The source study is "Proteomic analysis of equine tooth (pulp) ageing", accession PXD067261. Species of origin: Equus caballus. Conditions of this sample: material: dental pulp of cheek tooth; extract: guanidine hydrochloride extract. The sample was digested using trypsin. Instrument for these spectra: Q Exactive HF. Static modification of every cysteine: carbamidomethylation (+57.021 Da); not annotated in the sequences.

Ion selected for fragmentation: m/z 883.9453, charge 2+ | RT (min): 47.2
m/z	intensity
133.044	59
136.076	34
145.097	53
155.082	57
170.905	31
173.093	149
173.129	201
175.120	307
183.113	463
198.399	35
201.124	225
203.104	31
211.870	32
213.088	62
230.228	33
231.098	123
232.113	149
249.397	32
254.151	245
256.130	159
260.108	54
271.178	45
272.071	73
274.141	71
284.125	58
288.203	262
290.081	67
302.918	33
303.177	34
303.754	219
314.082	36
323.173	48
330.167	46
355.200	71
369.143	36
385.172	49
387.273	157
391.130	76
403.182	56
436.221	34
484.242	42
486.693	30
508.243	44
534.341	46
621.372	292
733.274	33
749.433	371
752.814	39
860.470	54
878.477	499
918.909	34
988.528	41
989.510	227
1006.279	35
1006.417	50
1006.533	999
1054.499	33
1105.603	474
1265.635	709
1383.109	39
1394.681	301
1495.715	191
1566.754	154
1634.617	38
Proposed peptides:
1. VTATECVQEQSFVIR (secure, 99%)
Modified residues: only the fixed ones | Monoisotopic mass: 1765.8669 Da | Precursor error: +5.2 ppm | Matched intensity: 87% | Backbone bonds with an ion: 13 of 14 | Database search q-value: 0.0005 | From protein: Integrin beta (ITGB2, A0A5F5PT22) | Position in protein: 516-530 | Observed mass: 1765.876 Da | Order not shown by the fragments: V1-T2
Peaks accounted for:
133.044	59	imm(C(cam))
136.076	34	?
145.097	53	internal TA-CO
155.082	57	internal TA-H2O
170.905	31	?
173.093	149	internal TA
173.129	201	a2
175.120	307	y1
183.113	463	b2-H2O
198.399	35	?
201.124	225	b2
203.104	31	internal TE-CO
211.870	32	?
213.088	62	internal TE-H2O
230.228	33	?
231.098	123	internal TE
232.113	149	internal CV-CO
249.397	32	?
254.151	245	b3-H2O
256.130	159	internal TAT-H2O
260.108	54	internal CV
271.178	45	y2-NH3
272.071	73	internal EC-H2O
274.141	71	internal TAT
284.125	58	?
288.203	262	y2
290.081	67	internal EC
302.918	33	?
303.177	34	?
303.754	219	?
314.082	36	?
323.173	48	?
330.167	46	?
355.200	71	b4-H2O
369.143	36	?
385.172	49	?
387.273	157	y3
391.130	76	internal TEC
403.182	56	internal TATE
436.221	34	?
484.242	42	b5-H2O
486.693	30	?
508.243	44	?
534.341	46	y4
621.372	292	y5
733.274	33	?
749.433	371	y6
752.814	39	?
860.470	54	y7-H2O
878.477	499	y7
918.909	34	?
988.528	41	y8-H2O
989.510	227	y8-NH3
1006.279	35	?
1006.417	50	?
1006.533	999	y8
1054.499	33	?
1105.603	474	y9
1265.635	709	y10
1383.109	39	?
1394.681	301	y11
1495.715	191	y12
1566.754	154	y13
1634.617	38	?